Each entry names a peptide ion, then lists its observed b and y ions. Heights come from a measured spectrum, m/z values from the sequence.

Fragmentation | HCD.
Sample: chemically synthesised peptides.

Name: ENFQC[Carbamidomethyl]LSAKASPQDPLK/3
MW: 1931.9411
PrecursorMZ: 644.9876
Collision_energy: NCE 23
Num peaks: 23
147.113 2 y1
244.093 15 b2
349.198 11 y6++
357.250 15 y3
391.161 4 b3
392.714 4 y7++
472.277 2 y4
492.280 8 y9++
519.220 2 b4
527.798 9 y10++
571.314 45 y11++
575.271 2 b10++
618.788 2 b11++
627.856 28 y12++
697.388 48 y6
707.872 100 y13++
771.901 54 y14++
784.420 13 y7
788.857 1 b14++
792.334 2 b6
845.435 57 y15++
855.457 9 y8
902.457 4 y16++

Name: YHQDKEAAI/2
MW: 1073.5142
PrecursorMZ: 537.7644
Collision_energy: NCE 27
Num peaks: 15
132.102 18 y1
203.139 21 y2
301.130 100 b2
401.180 9 b6++
429.188 12 b3
436.698 26 b7++
456.233 81 y8++
472.217 69 b8++
544.215 12 b4
646.341 18 y6
672.310 7 b5
774.399 64 y7
801.353 8 b6
872.390 21 b7
943.427 20 b8

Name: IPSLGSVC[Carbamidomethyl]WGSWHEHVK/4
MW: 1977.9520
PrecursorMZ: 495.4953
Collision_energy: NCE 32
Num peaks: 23
147.113 49 y1
211.144 10 b2
246.181 21 y2
298.176 18 b3
325.174 8 y5++
383.240 23 y3
411.260 7 b4
418.214 9 y6++
442.533 19 y10+++
461.730 18 y7++
468.282 13 b5
490.241 100 y8++
512.283 25 y4
555.314 57 b6
583.281 86 y9++
649.342 32 y5
654.382 26 b7
663.296 69 y10++
814.413 3 b8
835.421 18 y6
884.915 3 y15++
922.453 13 y7
979.474 59 y8

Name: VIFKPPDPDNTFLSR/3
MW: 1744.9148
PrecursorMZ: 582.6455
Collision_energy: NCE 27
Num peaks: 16
213.160 19 b2
262.151 1 y2
375.235 4 y3
475.241 8 y8++
522.303 8 y4
581.280 1 y10++
623.351 5 y5
629.807 100 y11++
693.854 9 y12++
737.394 7 y6
767.388 41 y13++
823.930 6 y14++
852.421 2 y7
949.474 7 y8
1161.553 3 y10
1258.606 7 y11

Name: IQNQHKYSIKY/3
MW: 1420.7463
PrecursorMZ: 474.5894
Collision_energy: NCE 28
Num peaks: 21
182.081 47 y1
242.150 25 b2
310.176 27 y2
356.193 2 b3
375.206 3 b6++
401.229 7 y6++
423.260 3 y3
456.738 2 b7++
469.758 10 y7++
510.292 10 y4
533.788 3 y8++
556.796 12 b9++
590.809 100 y9++
620.844 25 b10++
654.838 95 y10++
673.356 15 y5
749.405 3 b6
801.451 5 y6
938.509 7 y7
999.501 8 b8
1112.585 5 b9

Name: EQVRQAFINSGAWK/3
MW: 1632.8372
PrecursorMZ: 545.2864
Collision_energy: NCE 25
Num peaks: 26
147.113 4 y1
258.108 5 b2
321.172 1 b5++
331.666 5 y6++
333.192 9 y2
356.690 9 b6++
388.208 8 y7++
404.229 3 y3
430.225 10 b7++
461.251 16 y4
461.743 3 y8++
486.767 2 b8++
543.788 1 b9++
548.283 31 y5
587.304 1 b10++
639.341 16 y11++
641.337 2 b5
662.326 100 y6
688.875 33 y12++
712.374 17 b6
752.905 3 y13++
775.410 47 y7
859.442 24 b7
922.478 15 y8
972.526 4 b8
993.515 1 y9

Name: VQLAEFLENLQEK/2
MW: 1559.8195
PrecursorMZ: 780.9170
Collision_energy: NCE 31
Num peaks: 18
147.113 3 y1
228.134 100 b2
276.155 5 y2
341.218 30 b3
404.214 9 y3
412.255 5 b4
517.298 10 y4
541.298 4 b5
631.341 20 y5
688.366 2 b6
760.384 25 y6
873.468 27 y7
930.493 4 b8
1020.536 37 y8
1149.579 35 y9
1157.620 1 b10
1220.616 44 y10
1333.700 53 y11

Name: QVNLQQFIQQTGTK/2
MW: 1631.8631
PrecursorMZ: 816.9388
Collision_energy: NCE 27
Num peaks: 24
147.113 10 y1
228.134 65 b2
248.160 8 y2
305.182 38 y3
342.177 52 b3
388.219 2 y7++
406.230 48 y4
455.261 38 b4
534.288 42 y5
583.320 19 b5
589.812 12 y10++
646.354 8 y11++
662.347 88 y6
711.378 8 b6
752.910 2 y13++
775.431 69 y7
858.447 8 b7
922.499 100 y8
971.531 8 b8
1050.558 100 y9
1099.589 4 b9
1178.616 77 y10
1291.700 29 y11
1405.743 71 y12